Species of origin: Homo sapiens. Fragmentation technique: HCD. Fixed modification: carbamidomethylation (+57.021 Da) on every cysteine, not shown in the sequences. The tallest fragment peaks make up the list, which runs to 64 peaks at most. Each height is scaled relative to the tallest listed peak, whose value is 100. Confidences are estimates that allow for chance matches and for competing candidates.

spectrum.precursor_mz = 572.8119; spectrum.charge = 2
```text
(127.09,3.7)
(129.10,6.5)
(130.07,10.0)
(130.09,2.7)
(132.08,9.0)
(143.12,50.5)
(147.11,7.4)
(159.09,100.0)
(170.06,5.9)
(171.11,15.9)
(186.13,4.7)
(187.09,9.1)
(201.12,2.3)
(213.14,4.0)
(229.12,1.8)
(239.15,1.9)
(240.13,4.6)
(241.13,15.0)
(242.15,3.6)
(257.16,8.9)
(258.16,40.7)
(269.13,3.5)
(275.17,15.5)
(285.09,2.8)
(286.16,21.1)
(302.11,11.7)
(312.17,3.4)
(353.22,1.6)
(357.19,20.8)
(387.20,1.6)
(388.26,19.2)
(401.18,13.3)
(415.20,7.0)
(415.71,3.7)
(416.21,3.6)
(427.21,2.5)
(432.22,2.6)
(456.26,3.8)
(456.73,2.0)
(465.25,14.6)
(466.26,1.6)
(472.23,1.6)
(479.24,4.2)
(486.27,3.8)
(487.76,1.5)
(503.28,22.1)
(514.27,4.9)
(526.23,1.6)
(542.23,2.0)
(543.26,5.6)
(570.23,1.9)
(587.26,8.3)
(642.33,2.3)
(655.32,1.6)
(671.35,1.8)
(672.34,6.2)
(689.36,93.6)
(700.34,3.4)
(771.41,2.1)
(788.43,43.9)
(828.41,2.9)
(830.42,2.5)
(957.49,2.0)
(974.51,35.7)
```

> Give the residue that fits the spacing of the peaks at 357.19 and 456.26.
The residue mass of valine (V) is 99.07, which matches the gap of 99.07.

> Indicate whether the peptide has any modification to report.
Negative.

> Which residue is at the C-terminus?
K, that is, lysine.

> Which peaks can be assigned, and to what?
m/z 147.11: y1 +K
m/z 275.17: y2 +Q
m/z 388.26: y3 +I
m/z 503.28: y4 +D
m/z 689.36: y5 +W
m/z 788.43: y6 +V
m/z 974.51: y7 +W
m/z 487.76: y7 2+
m/z 171.11: b2 +AV
m/z 357.19: b3 +W
m/z 456.26: b4 +V
m/z 129.10: y1-H2O
m/z 130.09: y1-NH3
m/z 257.16: y2-H2O
m/z 671.35: y5-H2O
m/z 771.41: y6-NH3
m/z 957.49: y7-NH3
m/z 479.24: y7-NH3 2+
m/z 143.12: a2
m/z 201.12: int DI-CO
m/z 229.12: int DI
m/z 286.16: int VW
m/z 302.11: int WD
m/z 401.18: int VWD
m/z 415.20: int WDI
m/z 472.23: int WVW
m/z 514.27: int VWDI
m/z 543.26: int WDIQ
m/z 587.26: int WVWD
m/z 159.09: W immonium

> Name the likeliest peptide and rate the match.
AVWVWDIQK - near certain, 99%